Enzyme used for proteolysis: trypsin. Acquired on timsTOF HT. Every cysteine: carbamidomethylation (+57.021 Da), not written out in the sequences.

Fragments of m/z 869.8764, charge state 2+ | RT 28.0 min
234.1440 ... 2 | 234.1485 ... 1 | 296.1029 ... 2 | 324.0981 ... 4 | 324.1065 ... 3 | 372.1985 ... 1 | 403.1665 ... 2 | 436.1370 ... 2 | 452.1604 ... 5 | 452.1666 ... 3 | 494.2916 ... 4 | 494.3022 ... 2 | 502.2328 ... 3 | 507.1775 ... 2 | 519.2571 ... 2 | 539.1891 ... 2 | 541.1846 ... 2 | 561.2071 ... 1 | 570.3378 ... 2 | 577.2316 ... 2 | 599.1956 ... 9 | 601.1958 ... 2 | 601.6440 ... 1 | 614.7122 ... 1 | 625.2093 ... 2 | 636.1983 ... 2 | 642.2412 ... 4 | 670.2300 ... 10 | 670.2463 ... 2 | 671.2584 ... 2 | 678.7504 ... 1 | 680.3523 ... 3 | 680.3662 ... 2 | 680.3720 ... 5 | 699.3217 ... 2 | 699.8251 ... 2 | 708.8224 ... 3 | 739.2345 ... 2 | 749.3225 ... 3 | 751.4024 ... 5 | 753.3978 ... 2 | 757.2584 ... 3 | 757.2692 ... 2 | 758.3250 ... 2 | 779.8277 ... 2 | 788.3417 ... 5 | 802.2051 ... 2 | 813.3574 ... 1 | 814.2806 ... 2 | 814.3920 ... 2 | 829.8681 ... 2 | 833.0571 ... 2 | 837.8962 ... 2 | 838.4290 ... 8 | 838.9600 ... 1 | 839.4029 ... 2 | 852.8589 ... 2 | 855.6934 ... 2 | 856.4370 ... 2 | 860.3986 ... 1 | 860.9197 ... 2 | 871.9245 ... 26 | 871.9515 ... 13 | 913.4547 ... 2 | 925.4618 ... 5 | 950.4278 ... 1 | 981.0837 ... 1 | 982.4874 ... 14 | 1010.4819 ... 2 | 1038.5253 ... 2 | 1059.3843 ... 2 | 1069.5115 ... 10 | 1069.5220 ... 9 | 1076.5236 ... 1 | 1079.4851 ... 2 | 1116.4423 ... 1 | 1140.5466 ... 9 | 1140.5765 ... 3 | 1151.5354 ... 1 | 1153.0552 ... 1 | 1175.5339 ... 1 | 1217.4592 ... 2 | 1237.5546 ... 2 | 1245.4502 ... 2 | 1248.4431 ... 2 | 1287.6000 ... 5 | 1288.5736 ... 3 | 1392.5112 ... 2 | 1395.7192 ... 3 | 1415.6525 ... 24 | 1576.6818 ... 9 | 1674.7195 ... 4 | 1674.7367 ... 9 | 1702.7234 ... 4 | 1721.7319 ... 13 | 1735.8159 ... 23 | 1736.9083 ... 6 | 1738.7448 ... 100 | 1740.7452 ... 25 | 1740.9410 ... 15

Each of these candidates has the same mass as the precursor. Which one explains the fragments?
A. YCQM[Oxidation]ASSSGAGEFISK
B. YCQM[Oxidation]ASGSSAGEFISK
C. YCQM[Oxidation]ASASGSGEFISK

Answer: B, YCQM[Oxidation]ASGSSAGEFISK. How many b and y ions match? 18 for A, 21 for B and 17 for C.

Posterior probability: 99%
What each peak is: 234.1440 (y2), 296.1029 (a2), 324.0981 (b2), 452.1604 (b3), 494.3022 (y4), 599.1956 (b4), 642.2412 (a5), 670.2300 (b5), 680.3662 (y6), 699.3217 (y14-H2O(2+)), 699.8251 (y14-NH3(2+)), 751.4024 (y7), 757.2692 (b6), 779.8277 (y15-NH3(2+)), 788.3417 (y15(2+)), 814.2806 (b7), 838.4290 (y8), 925.4618 (y9), 982.4874 (y10), 1059.3843 (b10), 1069.5115 (y11), 1140.5466 (y12), 1217.4592 (a12), 1245.4502 (b12), 1287.6000 (y13), 1392.5112 (b13), 1415.6525 (y14), 1738.7448 (prec)